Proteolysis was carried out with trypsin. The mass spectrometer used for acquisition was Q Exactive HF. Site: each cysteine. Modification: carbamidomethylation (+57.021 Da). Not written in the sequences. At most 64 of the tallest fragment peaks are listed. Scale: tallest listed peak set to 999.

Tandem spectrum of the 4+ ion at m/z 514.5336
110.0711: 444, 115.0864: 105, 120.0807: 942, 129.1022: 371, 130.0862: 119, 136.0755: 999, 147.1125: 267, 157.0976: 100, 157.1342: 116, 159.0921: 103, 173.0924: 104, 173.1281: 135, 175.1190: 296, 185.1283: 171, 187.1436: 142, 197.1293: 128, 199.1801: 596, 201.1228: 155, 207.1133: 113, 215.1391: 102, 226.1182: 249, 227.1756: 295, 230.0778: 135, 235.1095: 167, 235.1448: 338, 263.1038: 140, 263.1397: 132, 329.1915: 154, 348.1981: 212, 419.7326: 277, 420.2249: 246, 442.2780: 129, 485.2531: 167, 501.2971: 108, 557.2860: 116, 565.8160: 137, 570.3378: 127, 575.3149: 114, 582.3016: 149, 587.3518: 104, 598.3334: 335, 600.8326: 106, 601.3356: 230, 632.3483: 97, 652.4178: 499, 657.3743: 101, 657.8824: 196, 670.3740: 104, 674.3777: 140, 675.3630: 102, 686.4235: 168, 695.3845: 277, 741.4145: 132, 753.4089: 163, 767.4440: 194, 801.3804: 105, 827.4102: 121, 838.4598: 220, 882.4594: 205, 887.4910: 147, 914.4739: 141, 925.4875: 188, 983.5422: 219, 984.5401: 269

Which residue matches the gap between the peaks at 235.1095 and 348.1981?
A residue mass of 113.0841, that of leucine or isoleucine (L/I), matches the observed gap of 113.0886.

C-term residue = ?
Lysine, i.e. K.

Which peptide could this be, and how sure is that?
AYLHIPPPQLSPALHSWK (secure, 99%)

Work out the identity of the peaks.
{"110.0711": "immonium H", "129.1022": "y1-H2O", "130.0862": "y1-NH3", "136.0755": "immonium Y", "147.1125": "y1", "159.0921": "immonium W", "207.1133": "a2", "235.1095": "b2", "348.1981": "b3", "419.7326": "y7++", "420.2249": "y3", "485.2531": "b4", "557.2860": "y4", "565.8160": "b10++", "570.3378": "a5", "575.3149": "y10-NH3++", "598.3334": "b5", "600.8326": "b11-NH3++", "632.3483": "y11++", "670.3740": "y5", "695.3845": "b6", "741.4145": "y6", "838.4598": "y7", "925.4875": "y8", "983.5422": "y17-H2O++"}

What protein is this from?
Mesoderm-specific transcript homolog protein (MEST, Q5EB52), residues 27 to 44.

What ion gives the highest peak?
It is immonium Y at m/z 136.0755: the immonium ion of tyrosine.